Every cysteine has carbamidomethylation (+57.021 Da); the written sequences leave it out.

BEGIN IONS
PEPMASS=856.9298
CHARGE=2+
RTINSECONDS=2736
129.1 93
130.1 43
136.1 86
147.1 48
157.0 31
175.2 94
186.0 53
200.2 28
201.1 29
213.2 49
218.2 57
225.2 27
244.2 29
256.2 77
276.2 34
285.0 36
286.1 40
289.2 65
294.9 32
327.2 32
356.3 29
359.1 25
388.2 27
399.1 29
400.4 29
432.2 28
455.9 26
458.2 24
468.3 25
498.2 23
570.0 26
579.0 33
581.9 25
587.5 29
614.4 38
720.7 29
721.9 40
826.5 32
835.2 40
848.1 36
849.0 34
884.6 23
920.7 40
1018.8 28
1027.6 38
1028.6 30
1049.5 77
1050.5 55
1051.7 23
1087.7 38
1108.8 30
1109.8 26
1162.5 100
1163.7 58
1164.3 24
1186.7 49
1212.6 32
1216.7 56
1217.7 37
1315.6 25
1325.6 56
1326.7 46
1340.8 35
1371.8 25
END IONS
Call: RLTSMSEDELYVAAK
How sure: firm
Modifications: none
Chemical formula: C73H121N19O26S
Calculated monoisotopic mass: 1711.8451 Da
Error: -0.0 ppm
Cleavages seen: 7 of 14
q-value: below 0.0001
Taxon: Mycolicibacterium smegmatis
Residues the ladder does not order: R1-S4, M5-E9
Assigned peaks: 1162.5 b10, 129.1 a1, 136.1 imm. Y, 1049.5 b9, 289.2 y3, 1163.7 b10 13C, 218.2 y2, 1325.6 b11, 1050.5 b9 13C, 147.1 y1, 1326.7 b11 13C, 848.1 parent-H2O 2+, 201.1 y2-NH3, 200.2 y2-H2O, 388.2 y4 or y7-H2O 2+, 581.9 b10 2+, 458.2 b4

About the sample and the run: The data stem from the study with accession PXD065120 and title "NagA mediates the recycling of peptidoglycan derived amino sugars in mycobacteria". The biological source of the sample is Mycolicibacterium smegmatis. Sample conditions: material: whole cells; medium: Middlebrook 7H9; time: mid-exponential phase (OD600 0.8); genotype: wild type. Proteolysis: trypsin. The instrument was Orbitrap Fusion. Fragment m/z values are accurate only to about 0.5.